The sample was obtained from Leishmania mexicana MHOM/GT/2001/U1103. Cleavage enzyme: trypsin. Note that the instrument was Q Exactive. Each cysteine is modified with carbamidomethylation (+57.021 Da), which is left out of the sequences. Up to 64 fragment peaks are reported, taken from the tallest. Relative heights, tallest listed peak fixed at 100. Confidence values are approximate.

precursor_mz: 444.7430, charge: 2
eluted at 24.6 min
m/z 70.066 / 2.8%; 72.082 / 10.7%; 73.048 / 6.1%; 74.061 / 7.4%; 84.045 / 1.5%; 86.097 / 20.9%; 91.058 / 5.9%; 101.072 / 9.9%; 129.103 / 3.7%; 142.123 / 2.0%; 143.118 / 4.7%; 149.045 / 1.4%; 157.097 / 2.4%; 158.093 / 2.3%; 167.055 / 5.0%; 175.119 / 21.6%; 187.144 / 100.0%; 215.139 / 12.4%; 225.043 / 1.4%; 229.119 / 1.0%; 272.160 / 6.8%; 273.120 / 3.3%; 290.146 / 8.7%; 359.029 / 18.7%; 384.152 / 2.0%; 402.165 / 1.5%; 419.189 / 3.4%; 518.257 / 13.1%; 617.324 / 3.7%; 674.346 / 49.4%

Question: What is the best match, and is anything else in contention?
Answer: TLGVVEDR
Certainty: 99%
Not ruled out: none in contention

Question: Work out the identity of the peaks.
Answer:
mz,ion
72.082,Imm-V
74.061,a1
84.045,Imm-E-H2O
86.097,Imm-L/I
129.103,int GV-CO
157.097,int GV
158.093,y1-NH3
175.119,y1
187.144,a2
215.139,b2
229.119,int VE
272.160,b3
273.120,y2-NH3
290.146,y2
402.165,y3-NH3
419.189,y3
518.257,y4
617.324,y5
674.346,y6